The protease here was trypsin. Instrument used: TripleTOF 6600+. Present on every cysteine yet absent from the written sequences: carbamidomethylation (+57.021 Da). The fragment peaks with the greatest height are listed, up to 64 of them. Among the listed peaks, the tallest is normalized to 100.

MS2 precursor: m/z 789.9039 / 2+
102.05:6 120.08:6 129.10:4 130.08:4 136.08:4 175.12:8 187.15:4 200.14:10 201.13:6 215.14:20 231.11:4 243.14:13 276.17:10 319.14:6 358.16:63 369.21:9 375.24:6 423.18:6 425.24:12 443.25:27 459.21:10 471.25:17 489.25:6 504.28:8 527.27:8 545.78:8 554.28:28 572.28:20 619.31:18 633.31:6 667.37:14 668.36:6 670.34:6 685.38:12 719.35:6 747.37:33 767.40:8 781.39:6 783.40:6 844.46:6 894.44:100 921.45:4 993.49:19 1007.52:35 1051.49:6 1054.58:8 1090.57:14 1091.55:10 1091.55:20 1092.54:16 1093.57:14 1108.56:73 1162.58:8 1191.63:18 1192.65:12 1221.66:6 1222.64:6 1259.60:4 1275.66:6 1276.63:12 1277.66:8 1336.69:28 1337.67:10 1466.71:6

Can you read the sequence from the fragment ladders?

From precursor m/z 789.9039 and charge 2+, the neutral mass comes to 1577.793 Da.

y ions: C-terminus first, starting mass water plus a proton (19.018):
y1 175.12: +156.10 = R
y2 276.17: +101.05 = T
y3 375.24: +99.07 = V
y4 504.28: +129.04 = E
y5 619.31: +115.03 = D
y6 747.37: +128.06 = Q
y7 894.44: +147.07 = F
y8 1007.52: +113.08 = L/I
y9 1108.56: +101.04 = T
y10 1221.66: +113.10 = L/I
y11 1336.69: +115.03 = D
Remaining mass between the last y ion and MH+: 242.11 = maybe E + L/I, or N + Q; order not shown

b ions: N-terminus first, starting mass one proton (1.007):
b2 243.14: +242.13 = maybe E + L/I, or K + N; order not shown
b3 358.16: +115.02 = D
b4 471.25: +113.09 = L/I
b5 572.28: +101.03 = T

Together the steps give [242.13 Da]DLTLFQDEVTR, with each open stretch written as its mass. Mass does not tell L from I, so L stands for either.

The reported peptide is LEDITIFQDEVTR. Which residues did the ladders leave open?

242.13: LE, 242.127 by calculation
The peptide's calculated mass is 1577.794 Da.

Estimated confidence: almost certain, 99%
Ion assignments:
immonium E: 102.05
immonium F: 120.08
y1: 175.12
a2: 215.14
b2: 243.14
y2: 276.17
b3: 358.16
y3: 375.24
b4: 471.25
y4: 504.28
y9-H2O^2: 545.78
b5-H2O: 554.28
b5: 572.28
y5: 619.31
b6-H2O: 667.37
b6: 685.38
y6: 747.37
p-NH3^2: 781.39
y7: 894.44
y8: 1007.52
y9-H2O: 1090.57
y9-NH3: 1091.55
y9: 1108.56
y10: 1221.66
y11: 1336.69